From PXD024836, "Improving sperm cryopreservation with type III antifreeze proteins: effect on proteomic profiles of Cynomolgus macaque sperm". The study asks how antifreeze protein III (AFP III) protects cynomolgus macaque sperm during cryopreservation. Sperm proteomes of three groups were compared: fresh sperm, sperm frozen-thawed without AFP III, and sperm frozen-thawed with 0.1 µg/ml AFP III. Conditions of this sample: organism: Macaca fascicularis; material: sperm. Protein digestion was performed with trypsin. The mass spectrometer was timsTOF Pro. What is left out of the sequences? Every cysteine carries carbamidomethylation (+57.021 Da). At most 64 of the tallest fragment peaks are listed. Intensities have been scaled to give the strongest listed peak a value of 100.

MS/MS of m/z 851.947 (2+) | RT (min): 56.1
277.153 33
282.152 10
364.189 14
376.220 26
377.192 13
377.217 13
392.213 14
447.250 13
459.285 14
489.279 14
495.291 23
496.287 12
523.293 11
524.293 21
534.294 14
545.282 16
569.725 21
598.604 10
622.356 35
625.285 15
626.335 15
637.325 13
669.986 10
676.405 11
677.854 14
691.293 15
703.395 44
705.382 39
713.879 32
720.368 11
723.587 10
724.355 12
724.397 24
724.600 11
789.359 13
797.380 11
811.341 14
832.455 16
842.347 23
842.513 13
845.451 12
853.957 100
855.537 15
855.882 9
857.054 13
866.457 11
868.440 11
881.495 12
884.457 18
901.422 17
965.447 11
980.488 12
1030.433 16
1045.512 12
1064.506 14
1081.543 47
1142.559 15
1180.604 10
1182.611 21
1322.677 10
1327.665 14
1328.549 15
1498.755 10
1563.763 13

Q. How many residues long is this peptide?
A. Length: 15 residues.

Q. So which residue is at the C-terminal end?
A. Lysine (K).

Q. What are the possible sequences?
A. YIVFVTNYPLTTSGK
Probability: 0.99

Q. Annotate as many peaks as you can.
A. {"b2": 277.153, "b3": 376.220, "y4": 392.213, "a4": 495.291, "b4": 523.293, "b5": 622.356, "y7": 703.395, "y13²⁺": 713.879, "y8": 866.457, "y9": 980.488, "y10-NH3": 1064.506, "y10": 1081.543, "y11": 1180.604, "y12": 1327.665}